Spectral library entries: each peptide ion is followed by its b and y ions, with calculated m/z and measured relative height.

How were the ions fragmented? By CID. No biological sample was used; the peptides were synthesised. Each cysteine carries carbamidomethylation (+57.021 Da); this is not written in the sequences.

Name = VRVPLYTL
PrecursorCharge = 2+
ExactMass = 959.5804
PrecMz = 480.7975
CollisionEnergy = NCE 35
m/z (Th),INTENSITY,Annotation
415.250,1000,b7^2
728.445,560,b6
829.493,340,b7
233.150,330,y2
565.382,160,b5
355.245,100,b3
396.213,100,y3
606.350,90,y5
705.418,60,y6
452.298,50,b4
256.177,40,b2
364.726,20,b6^2
END

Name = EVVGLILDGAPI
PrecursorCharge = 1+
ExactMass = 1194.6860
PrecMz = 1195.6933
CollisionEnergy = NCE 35
m/z (Th),INTENSITY,Annotation
967.546,1000,b10
868.514,100,y9
839.487,50,b8
896.509,40,b9
611.376,30,b6
585.324,20,y6
724.460,20,b7
1064.599,10,b11
END

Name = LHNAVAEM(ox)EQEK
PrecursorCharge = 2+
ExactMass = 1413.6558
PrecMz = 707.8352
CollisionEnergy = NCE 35
m/z (Th),INTENSITY,Annotation
1164.520,1000,y10
880.372,780,y7
651.293,460,y11^2
251.150,450,b2
979.440,410,y8
535.299,400,b5
1050.477,340,y9
809.335,220,y6
436.230,200,b4
606.336,170,b6
365.193,160,b3
680.292,140,y5
735.378,90,b7
1268.558,70,b11
882.414,60,b8
1011.456,60,b9
533.257,50,y4
1139.515,50,b10
404.214,30,y3
490.224,30,y8^2
634.782,30,b11^2
276.155,20,y2
405.171,20,y6^2
END

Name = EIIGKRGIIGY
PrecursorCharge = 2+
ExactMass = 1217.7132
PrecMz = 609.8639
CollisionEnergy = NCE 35
m/z (Th),INTENSITY,Annotation
488.801,1000,y9^2
863.510,560,y8
545.343,390,y10^2
976.594,300,y9
867.541,250,b8
519.327,220,b10^2
678.393,180,y6
243.134,170,b2
432.259,160,y8^2
490.816,120,b9^2
239.103,100,y2
352.187,100,y3
806.488,100,y7
356.218,90,b3
697.436,70,b6
182.081,40,y1
980.625,40,b9
1037.647,30,b10
377.732,20,b7^2
522.292,20,y5
754.457,20,b7
403.748,10,y7^2
413.239,10,b4
434.274,10,b8^2
END

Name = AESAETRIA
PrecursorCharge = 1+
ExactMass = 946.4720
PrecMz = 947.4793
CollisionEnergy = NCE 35
m/z (Th),INTENSITY,Annotation
747.400,1000,y7
460.288,490,y4
745.348,480,b7
858.432,200,b8
876.442,200,y8
660.367,50,y6
359.240,30,y3
589.330,30,y5
288.119,20,b3
488.199,20,b5
END

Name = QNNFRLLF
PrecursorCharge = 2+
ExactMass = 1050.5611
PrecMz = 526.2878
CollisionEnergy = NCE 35
m/z (Th),INTENSITY,Annotation
504.220,1000,b4
443.748,830,b7^2
166.086,160,y1
548.355,130,y4
387.206,110,b6^2
279.170,90,y2
773.405,90,b6
809.467,80,y6
886.489,70,b7
695.424,60,y5
243.109,50,b2
357.152,30,b3
392.254,30,y3
462.259,30,y7^2
660.321,30,b5
405.237,20,y6^2
274.681,10,y4^2
END

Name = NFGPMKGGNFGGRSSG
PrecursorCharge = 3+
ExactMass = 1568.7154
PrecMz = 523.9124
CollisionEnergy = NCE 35
m/z (Th),INTENSITY,Annotation
654.809,1000,y14^2
626.299,220,y13^2
262.119,80,b2
512.252,80,y11^2
319.140,30,b3
334.162,20,y7^2
463.226,20,y5
667.316,10,y7
728.344,10,y15^2
END